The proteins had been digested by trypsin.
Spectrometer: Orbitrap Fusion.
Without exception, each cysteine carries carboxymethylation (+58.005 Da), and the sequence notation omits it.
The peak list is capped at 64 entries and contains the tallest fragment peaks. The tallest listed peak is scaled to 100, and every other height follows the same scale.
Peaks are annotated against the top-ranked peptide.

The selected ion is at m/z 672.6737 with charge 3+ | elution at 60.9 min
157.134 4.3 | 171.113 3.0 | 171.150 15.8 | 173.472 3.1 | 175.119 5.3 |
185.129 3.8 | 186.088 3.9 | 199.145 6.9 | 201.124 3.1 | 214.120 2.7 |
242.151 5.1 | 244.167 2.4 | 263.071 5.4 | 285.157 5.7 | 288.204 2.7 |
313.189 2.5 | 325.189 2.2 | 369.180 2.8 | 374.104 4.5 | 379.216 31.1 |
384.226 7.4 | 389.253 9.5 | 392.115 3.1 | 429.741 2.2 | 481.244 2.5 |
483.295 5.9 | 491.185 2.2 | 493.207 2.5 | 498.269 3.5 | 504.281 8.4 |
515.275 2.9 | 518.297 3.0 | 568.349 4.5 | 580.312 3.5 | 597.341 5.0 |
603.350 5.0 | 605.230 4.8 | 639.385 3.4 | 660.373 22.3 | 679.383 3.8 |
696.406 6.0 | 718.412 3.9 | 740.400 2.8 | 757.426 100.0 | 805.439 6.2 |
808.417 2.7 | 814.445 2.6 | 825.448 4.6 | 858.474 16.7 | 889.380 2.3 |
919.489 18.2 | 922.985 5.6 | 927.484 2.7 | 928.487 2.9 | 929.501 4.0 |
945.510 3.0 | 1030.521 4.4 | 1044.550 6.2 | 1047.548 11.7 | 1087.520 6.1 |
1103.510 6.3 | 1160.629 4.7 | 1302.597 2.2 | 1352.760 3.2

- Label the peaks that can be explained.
  y1 +R 175.119 | y3 +LT 389.253 | y4 +D 504.281 | y5 +V 603.350 | y6 +G 660.373 | y7 +P 757.426 | y7(2+) 379.216 | y8 +T 858.474 | y8(2+) 429.741 | b2 +VV 199.145 | b4 +GQ 384.226 | b5 +V 483.295 | b6 +N 597.341 | b7 +V 696.406 | b8 +E 825.448 | b10 +M(ox)D 1087.520 | y7-NH3 740.400 | y12-H2O 1302.597 | b6-NH3 580.312 | b7-NH3 679.383 | a2 171.150 | int GQ 186.088 | int VN 214.120 | int M(ox)D 263.071 | int VGQ 285.157 | int VNV 313.189 | int PGVD 369.180 | int EM(ox)D-H2O 374.104 | int EM(ox)D 392.115 | int VEM(ox)D 491.185

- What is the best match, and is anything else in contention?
  VVGQVNVEM(ox)DATPGVDLTR
Est. probability: 99%

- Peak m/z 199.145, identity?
  The signal at m/z 199.145 corresponds to b2, namely the first 2 residues (VV), charge 1+.